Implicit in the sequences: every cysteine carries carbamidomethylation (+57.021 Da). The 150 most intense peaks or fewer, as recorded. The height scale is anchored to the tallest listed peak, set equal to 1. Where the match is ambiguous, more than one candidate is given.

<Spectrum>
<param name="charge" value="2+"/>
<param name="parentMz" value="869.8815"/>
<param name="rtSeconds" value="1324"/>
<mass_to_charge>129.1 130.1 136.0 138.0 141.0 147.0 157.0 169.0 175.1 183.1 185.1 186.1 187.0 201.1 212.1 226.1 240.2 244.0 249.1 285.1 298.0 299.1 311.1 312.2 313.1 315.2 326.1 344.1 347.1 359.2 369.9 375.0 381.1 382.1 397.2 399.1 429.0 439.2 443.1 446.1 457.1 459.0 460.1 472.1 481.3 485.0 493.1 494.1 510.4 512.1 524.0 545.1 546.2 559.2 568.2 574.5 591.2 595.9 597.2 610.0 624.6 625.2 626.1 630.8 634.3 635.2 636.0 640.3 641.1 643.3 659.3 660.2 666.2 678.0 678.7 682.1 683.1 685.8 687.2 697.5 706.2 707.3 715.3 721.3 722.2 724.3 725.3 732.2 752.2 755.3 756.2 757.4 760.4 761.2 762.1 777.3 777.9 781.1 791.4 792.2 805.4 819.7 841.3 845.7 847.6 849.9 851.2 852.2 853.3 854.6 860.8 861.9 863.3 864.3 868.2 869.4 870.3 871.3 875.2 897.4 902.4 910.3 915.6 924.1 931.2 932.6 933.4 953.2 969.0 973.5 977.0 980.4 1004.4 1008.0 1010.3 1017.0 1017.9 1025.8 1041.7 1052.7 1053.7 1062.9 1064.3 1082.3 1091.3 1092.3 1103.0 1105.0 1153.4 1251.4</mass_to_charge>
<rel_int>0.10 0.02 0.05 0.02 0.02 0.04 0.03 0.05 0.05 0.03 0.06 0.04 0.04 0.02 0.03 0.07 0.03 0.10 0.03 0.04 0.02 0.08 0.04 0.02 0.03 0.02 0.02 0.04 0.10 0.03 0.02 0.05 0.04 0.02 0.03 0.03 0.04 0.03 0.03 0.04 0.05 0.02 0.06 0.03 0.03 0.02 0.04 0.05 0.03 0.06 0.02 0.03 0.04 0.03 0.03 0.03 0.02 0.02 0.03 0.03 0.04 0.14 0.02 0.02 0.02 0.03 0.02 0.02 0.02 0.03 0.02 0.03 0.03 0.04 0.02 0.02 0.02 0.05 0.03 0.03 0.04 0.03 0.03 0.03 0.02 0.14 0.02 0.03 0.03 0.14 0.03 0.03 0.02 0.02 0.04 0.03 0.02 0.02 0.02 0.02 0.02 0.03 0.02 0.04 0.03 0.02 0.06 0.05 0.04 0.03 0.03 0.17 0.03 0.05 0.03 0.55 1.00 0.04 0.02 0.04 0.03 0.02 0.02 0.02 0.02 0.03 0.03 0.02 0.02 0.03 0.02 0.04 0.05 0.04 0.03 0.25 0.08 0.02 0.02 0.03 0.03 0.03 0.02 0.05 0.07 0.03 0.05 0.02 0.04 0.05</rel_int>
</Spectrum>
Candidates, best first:
- AGDMICSECGLVVGDR - 99%
Modifications: only the fixed ones; Elemental formula: C68H115N21O26S3; Theoretical neutral mass: 1737.7484 Da; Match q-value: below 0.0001; From protein: Transcription initiation factor IIB (TfIIB, P29052); Species: Drosophila melanogaster; Observed mass: 1737.748 Da
Assignments:
129.1	b_2
175.1	y_1
226.1	b_3-18
244.0	b_3
347.1	y_3
375.0	b_4
446.1	y_4
545.1	y_5
715.3	y_7
860.8	prec-18^2
864.3	b_8
1004.4	y_9
1091.3	y_10
1092.3	y_10+i
1251.4	y_11

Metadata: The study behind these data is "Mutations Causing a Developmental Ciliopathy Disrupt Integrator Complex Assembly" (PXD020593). Species in the dataset: Drosophila melanogaster and Homo sapiens. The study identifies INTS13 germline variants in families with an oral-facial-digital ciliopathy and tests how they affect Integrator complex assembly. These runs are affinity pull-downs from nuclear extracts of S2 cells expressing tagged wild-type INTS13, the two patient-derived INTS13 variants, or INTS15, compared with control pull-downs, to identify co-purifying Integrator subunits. Recorded for this sample: strain: S2. Peptides were generated by digestion with trypsin. For these measurements the instrument was Orbitrap Fusion. Fragment tolerance: 0.5 m/z.